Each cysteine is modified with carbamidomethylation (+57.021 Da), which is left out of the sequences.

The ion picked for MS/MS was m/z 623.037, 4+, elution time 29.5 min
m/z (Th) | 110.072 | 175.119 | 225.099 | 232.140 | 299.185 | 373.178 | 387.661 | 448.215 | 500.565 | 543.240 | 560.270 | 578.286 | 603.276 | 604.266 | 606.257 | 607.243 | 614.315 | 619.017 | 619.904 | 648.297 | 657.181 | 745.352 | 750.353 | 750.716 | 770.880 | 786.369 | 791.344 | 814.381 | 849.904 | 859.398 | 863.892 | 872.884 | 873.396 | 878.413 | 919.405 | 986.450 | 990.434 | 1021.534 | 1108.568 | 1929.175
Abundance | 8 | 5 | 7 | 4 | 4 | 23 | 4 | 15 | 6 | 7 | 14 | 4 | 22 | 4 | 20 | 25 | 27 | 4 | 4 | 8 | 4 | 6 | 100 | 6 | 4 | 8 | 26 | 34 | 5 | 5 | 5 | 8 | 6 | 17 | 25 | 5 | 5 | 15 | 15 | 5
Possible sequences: {"RTSEEMGAGAPMREPGSPAESEGR": "high, 99%"}
Modified residues: none | Calculated monoisotopic mass: 2488.1071 Da | Cleavages seen: 12 of 23 | Protein match: Signal peptide peptidase-like 2B (SPPL2B, Q8TCT7) | Protein positions: 554-577 | Observed mass: 2488.119 Da | Residues whose order the peaks leave open: R1-E5, P11-E14, P15-S17, A19-E20, S21-E22
Fragment ions: {"750.35": "y14^2+", "814.38": "y16^2+", "791.34": "b7", "919.41": "b9", "373.18": "y7^2+", "603.28": "b5", "878.41": "y18^2+", "448.22": "y4", "648.30": "y6", "872.88": "b17^2+", "500.57": "y14^3+", "745.35": "y7", "990.43": "b10", "849.90": "y17^2+", "175.12": "y1", "863.89": "b17-H2O^2+", "986.45": "y10", "387.66": "b7-NH3^2+", "232.14": "y2"}

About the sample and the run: Organism: Homo sapiens. Peptide fragmentation: HCD.